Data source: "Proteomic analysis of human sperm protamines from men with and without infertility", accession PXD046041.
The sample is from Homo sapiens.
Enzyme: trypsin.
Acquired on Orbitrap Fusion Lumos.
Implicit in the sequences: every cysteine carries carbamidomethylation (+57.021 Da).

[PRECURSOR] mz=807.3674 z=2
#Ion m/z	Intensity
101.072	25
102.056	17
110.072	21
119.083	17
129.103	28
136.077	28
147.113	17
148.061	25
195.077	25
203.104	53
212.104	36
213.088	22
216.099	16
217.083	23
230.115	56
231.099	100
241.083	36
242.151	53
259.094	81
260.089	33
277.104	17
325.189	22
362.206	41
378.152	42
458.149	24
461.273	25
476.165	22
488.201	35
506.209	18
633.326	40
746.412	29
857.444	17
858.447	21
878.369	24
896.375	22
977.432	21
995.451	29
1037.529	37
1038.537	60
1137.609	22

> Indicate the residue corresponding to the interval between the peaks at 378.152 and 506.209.
Between the peaks lies a gap of 128.057, matching glutamine (Q), for which the residue mass is 128.059.

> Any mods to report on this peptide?
No.

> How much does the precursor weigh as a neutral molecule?
1612.720 Da; that is (m/z − 1.00728) times 2.

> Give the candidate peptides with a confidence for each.
TQGGSQSSYVLQTEE
Certainty: 0.99
Competing matches: none found

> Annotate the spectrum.
ion	m/z
y1 +E	148.061
y2 +E	277.104
y3 +T	378.152
y4 +Q	506.209
b2 +TQ	230.115
b9	896.375
b10 +V	995.451
y2-H2O	259.094
y4-H2O	488.201
b2-H2O	212.104
b2-NH3	213.088
b9-H2O	878.369
b10-H2O	977.432
immonium Q	101.072
immonium E	102.056
immonium Y	136.077

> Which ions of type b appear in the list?
b2, b9 and b10.

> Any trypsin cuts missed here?
Missed cleavages: none.

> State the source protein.
Semenogelin-2 (SEMG2, Q02383), residues 186 to 200.